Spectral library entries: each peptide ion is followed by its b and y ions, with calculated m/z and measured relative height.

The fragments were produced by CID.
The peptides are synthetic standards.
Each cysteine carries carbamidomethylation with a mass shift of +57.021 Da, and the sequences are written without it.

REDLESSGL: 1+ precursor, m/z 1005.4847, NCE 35
286.1510  4 [b2],
401.1779  100 [b3],
514.2620  20 [b4],
643.3046  79 [b5],
730.3366  12 [b6],
817.3687  13 [b7],
849.3836  2 [y8],
874.3901  19 [b8]

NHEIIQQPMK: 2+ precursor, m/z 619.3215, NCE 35
252.1091  38 [b2],
375.2061  32 [y3],
381.1517  35 [b3],
480.7485  2 [b8(2+)],
494.2358  32 [b4],
503.2646  12 [y4],
562.3000  30 [y9(2+)],
607.3198  18 [b5],
631.3232  22 [y5],
735.3784  15 [b6],
744.4073  65 [y6],
857.4913  75 [y7],
863.4370  27 [b7],
986.5339  100 [y8],
1091.5303  8 [b9]

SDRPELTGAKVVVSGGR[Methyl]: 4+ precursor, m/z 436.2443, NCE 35
152.0924  1 [y3(2+)],
189.1346  3 [y1],
195.6084  24 [y4(2+)],
203.0663  2 [b2],
245.1426  11 [y5(2+)],
246.1561  9 [y2],
293.1350  5 [b5(2+)],
303.1775  41 [y3],
315.1943  1 [y10(3+)],
344.2110  3 [y7(2+)],
348.8769  33 [y11(3+)],
349.6770  32 [b6(2+)],
352.5208  1 [b10(3+)],
359.1674  6 [b3],
385.5436  5 [b11(3+)],
386.5715  7 [y12(3+)],
390.2096  100 [y4],
400.2009  71 [b7(2+)],
408.2585  12 [y8(2+)],
418.5665  23 [b12(3+)],
428.7116  10 [b8(2+)],
443.7771  7 [y9(2+)],
451.5893  22 [b13(3+)],
456.2201  4 [b4],
461.9367  3 [y14(3+)],
464.2302  4 [b9(2+)],
472.2878  55 [y10(2+)],
480.5999  28 [b14(3+)],
489.2780  17 [y5],
499.6071  3 [b15(3+)],
513.9704  25 [y15(3+)],
518.6143  2 [b16(3+)],
522.8116  46 [y11(2+)],
528.2776  3 [b10(2+)],
552.3127  4 [y16(3+)],
577.8118  12 [b11(2+)],
579.3537  5 [y12(2+)],
585.2627  11 [b5],
588.3464  2 [y6],
627.3461  61 [b12(2+)],
643.8750  2 [y13(2+)],
676.8802  49 [b13(2+)],
687.4148  2 [y7],
698.3468  15 [b6],
720.3963  2 [b14(2+)],
799.3945  2 [b7]

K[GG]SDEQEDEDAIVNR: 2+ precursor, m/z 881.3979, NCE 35
289.1619  23 [y2],
330.1772  16 [b2],
388.2303  100 [y3],
408.7141  2 [y7(2+)],
445.2041  11 [b3],
501.3144  48 [y4],
530.7489  1 [y9(2+)],
538.2123  5 [b8(2+)],
572.3515  84 [y5],
574.2467  22 [b4],
595.7258  2 [b9(2+)],
631.2444  2 [b10(2+)],
659.2995  2 [y11(2+)],
687.3784  37 [y6],
702.3053  32 [b5],
716.8130  4 [y12(2+)],
737.3206  3 [b12(2+)],
760.3290  5 [y13(2+)],
794.3421  3 [b13(2+)],
816.4210  59 [y7],
831.3479  29 [b6],
931.4479  60 [y8],
946.3748  39 [b7],
1060.4906  54 [y9],
1075.4175  22 [b8],
1188.5491  41 [y10],
1190.4443  44 [b9],
1261.4814  26 [b10],
1317.5917  34 [y11],
1374.5656  86 [b11],
1432.6187  37 [y12],
1473.6340  31 [b12],
1519.6506  13 [y13],
1587.6769  14 [b13]

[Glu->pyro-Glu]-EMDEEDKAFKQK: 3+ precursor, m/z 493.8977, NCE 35
147.1128  4 [y1],
202.1368  2 [y3(2+)],
243.0798  28 [b2],
275.1714  12 [y2],
311.1896  10 [y5(2+)],
358.1067  31 [b3],
375.2371  86 [y6(2+)],
403.2664  21 [y3],
430.1606  4 [b7(2+)],
432.7505  36 [y7(2+)],
465.6791  16 [b8(2+)],
487.1493  17 [b4],
497.2718  3 [y8(2+)],
539.2133  2 [b9(2+)],
550.3348  28 [y4],
561.7931  78 [y9(2+)],
603.2608  7 [b10(2+)],
616.1919  12 [b5],
619.3066  100 [y10(2+)],
621.3719  24 [y5],
667.2901  29 [b11(2+)],
684.8268  7 [y11(2+)],
731.2189  5 [b6],
749.4669  4 [y6],
859.3138  10 [b7],
864.4938  1 [y7],
930.3510  10 [b8],
1077.4193  4 [b9],
1205.5143  5 [b10]

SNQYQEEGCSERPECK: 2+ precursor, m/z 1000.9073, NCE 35
307.1435  22 [y2],
330.1408  8 [b3],
493.2041  11 [b4],
533.2388  54 [y4],
561.7369  11 [y9(2+)],
621.2627  4 [b5],
626.2582  2 [y10(2+)],
689.3399  65 [y5],
690.7795  24 [y11(2+)],
734.7915  6 [b12(2+)],
750.3053  11 [b6],
754.8088  2 [y12(2+)],
783.3179  1 [b13(2+)],
818.3825  17 [y6],
836.3405  49 [y13(2+)],
879.3479  14 [b7],
900.3698  15 [y14(2+)],
905.4146  44 [y7],
927.8545  1 [b15(2+)],
936.3694  2 [b8],
957.3912  11 [y15(2+)],
1065.4452  20 [y8],
1096.4000  4 [b9],
1122.4667  100 [y9],
1251.5093  64 [y10],
1312.4746  9 [b11],
1380.5519  57 [y11],
1468.5758  71 [b12],
1508.6105  18 [y12],
1671.6737  13 [y13],
1694.6711  23 [b14],
1854.7018  2 [b15]

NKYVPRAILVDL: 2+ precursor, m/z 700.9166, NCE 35
243.1452  9 [b2],
247.1288  4 [y2],
406.2085  13 [b3],
459.2813  4 [y4],
471.7796  3 [b8(2+)],
505.2769  26 [b4],
528.3217  20 [b9(2+)],
572.3654  3 [y5],
577.8558  46 [b10(2+)],
579.8477  6 [y10(2+)],
602.3297  4 [b5],
635.3693  100 [b11(2+)],
643.8952  17 [y11(2+)],
758.4308  3 [b6],
799.5036  4 [y7],
829.4679  6 [b7],
896.5564  54 [y8],
942.5519  20 [b8],
995.6248  43 [y9],
1055.6360  12 [b9],
1154.7045  9 [b10],
1158.6881  46 [y10]

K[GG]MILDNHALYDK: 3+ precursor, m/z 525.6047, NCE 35
244.1385  2 [b3(2+)],
262.1397  5 [y2],
358.1940  1 [b5(2+)],
373.6952  7 [y6(2+)],
374.1856  20 [b2],
415.2155  1 [b6(2+)],
425.2031  9 [y3],
430.7167  100 [y7(2+)],
483.7449  13 [b7(2+)],
488.2302  93 [y8(2+)],
519.2635  7 [b8(2+)],
538.2871  18 [y4],
544.7722  21 [y9(2+)],
575.8055  9 [b9(2+)],
600.3538  8 [b4],
601.3142  61 [y10(2+)],
609.3243  30 [y5],
657.3372  9 [b10(2+)],
666.8345  20 [y11(2+)],
715.3807  66 [b5],
746.3832  3 [y6],
829.4236  6 [b6],
860.4261  2 [y7],
975.4531  3 [y8],
1088.5371  2 [y9]